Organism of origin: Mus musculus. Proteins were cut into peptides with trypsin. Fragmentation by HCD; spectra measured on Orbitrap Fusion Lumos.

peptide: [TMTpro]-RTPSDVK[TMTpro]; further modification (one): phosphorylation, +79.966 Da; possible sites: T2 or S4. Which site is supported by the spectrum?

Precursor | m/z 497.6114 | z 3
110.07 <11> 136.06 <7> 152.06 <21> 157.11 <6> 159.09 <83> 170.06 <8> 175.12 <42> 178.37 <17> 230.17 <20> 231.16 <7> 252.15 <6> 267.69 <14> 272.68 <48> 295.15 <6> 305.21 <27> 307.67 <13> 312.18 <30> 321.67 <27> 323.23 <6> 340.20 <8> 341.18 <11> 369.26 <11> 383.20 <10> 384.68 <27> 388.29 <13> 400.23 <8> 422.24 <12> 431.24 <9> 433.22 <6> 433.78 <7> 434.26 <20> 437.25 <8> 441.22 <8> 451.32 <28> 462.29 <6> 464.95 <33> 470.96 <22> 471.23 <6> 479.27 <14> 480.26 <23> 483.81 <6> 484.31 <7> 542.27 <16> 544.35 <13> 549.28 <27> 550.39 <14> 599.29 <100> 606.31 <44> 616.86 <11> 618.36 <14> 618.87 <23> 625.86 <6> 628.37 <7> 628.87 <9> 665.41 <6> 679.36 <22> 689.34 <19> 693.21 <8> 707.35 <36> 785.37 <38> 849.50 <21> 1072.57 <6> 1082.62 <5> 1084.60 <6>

Result: site T2, [TMTpro]-RT[Phospho]PSDVK[TMTpro]. The observation of b2++ at 321.67 and y5 at 849.50 is consistent with T2 and inconsistent with S4.

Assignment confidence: firm, 99%
Explained peaks:
  451.32 y1
  550.39 y2
  665.41 y3
  849.50 y5
  231.16 b1++
  321.67 b2++
  471.23 b5++
  544.35 b2-H3PO4
  272.68 b2-H3PO4++
  422.24 b5-H3PO4++
  464.95 parent-H3PO4+++
  305.21 tag ion